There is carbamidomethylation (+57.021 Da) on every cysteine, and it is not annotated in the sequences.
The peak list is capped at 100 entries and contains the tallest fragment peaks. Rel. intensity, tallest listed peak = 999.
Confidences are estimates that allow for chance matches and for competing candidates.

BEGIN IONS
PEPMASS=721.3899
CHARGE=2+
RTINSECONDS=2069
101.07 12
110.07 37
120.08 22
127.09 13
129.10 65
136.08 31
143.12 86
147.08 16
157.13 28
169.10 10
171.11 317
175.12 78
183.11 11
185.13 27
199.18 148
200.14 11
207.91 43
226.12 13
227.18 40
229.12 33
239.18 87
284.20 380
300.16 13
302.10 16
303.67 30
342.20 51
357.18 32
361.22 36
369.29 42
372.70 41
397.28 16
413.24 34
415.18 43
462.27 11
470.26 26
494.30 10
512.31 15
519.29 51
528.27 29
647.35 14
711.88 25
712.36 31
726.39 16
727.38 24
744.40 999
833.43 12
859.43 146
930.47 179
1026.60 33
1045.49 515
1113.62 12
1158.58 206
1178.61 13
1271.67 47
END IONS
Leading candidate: VALIDADPQGTSVR
Confidence: almost certain, 99%
Close rivals: none close
Error: +5.5 ppm | Intensity explained: 86% | Backbone bonds with an ion: 11 of 13 | Precursor neutral mass: 1440.765 Da | Order taken from the database: V1-A2, S12-V13
Peak labels:
Q immonium 101.07
a2 143.12
AL-CO internal 157.13
b2 171.11
y1 175.12
AL internal 185.13
LI-CO internal 199.18
PQ internal 226.12
LI internal 227.18
ID internal 229.12
b3 284.20
IDA internal 300.16
DAD internal 302.10
LID internal 342.20
y3 361.22
a4 369.29
y7++ 372.70
b4 397.28
ALID internal 413.24
IDAD internal 415.18
y4 462.27
b5-H2O 494.30
b5 512.31
y5 519.29
y6 647.35
y7-H2O 726.39
y7-NH3 727.38
y7 744.40
y8 859.43
y9 930.47
y10 1045.49
y11 1158.58
y12 1271.67

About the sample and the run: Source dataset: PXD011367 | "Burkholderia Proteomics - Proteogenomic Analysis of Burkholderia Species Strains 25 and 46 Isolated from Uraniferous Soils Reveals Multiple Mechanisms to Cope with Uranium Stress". Derived from Burkholderia sp. H5.7(2011). Conditions of this sample: strain: SRS-46; genome: SAMN08567954; material: cells; treatment: untreated (no uranium); dose: 0 µM uranium; time: 1 day; medium: 4 M medium with 0.04% yeast extract. The protease used was trypsin. Spectrometer: Q Exactive.